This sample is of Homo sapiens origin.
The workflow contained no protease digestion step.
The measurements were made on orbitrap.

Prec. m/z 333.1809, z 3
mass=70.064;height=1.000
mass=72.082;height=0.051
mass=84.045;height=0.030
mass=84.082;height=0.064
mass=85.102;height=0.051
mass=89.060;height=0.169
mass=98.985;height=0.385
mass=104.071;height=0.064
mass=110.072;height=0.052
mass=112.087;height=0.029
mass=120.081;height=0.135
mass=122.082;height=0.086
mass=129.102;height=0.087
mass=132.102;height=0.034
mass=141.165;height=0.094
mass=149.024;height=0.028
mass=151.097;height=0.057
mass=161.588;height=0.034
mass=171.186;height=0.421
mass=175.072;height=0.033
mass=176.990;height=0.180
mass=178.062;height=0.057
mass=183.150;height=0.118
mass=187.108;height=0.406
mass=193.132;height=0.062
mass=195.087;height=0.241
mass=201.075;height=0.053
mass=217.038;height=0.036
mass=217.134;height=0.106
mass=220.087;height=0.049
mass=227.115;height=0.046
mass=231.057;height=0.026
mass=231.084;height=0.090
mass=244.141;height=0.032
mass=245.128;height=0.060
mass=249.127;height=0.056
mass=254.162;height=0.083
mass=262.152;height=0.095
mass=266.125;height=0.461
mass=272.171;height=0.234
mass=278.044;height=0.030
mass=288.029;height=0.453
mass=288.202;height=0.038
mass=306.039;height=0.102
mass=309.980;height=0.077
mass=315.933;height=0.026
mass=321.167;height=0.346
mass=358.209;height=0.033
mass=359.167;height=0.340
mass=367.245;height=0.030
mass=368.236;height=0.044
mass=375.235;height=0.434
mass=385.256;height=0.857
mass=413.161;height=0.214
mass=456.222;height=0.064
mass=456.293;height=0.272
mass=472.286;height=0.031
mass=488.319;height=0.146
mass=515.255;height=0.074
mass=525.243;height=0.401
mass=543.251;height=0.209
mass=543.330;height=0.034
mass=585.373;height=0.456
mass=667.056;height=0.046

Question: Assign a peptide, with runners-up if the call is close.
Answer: GHAM[+15.9949]PIRSL [secure]

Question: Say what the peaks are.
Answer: 70.064 -> imm P, 110.072 -> imm H, 112.087 -> imm R-NH3, 132.102 -> y1, 195.087 -> b2, 266.125 -> b3, 358.209 -> y3-NH3, 367.245 -> internal-PIR, 375.235 -> y3, 413.161 -> b4, 488.319 -> y4, 585.373 -> y5

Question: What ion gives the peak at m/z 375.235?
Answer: The peak at m/z 375.235 belongs to y3, i.e. the last 3 residues (RSL), charge 1+.